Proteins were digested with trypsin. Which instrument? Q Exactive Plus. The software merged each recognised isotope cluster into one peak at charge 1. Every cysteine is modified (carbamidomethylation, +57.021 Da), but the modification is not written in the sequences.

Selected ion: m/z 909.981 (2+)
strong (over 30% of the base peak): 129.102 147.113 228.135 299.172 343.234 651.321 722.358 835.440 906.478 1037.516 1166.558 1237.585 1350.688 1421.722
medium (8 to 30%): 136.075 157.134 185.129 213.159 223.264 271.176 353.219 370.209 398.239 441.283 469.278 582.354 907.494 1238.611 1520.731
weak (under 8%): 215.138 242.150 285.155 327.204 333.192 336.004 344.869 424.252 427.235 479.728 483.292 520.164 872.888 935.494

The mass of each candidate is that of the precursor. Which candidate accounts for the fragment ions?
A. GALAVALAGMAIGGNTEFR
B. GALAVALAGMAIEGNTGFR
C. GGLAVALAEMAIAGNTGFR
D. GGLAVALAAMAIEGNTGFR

GGLAVALAEMAIAGNTGFR (C). Matching the b and y ions to the spectrum gives 2 for A, 3 for B, 14 for C and 10 for D.

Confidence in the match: secure
Fragment ions:
157.134  internal-LA-28
185.129  internal-LA
228.135  b3
242.150  internal-GLA
271.176  a4
299.172  b4
398.239  b5
441.283  a6
469.278  b6
582.354  b7
651.321  y6
722.358  y7
835.440  y8
906.478  y9
1037.516  y10
1166.558  y11
1237.585  y12
1350.688  y13
1421.722  y14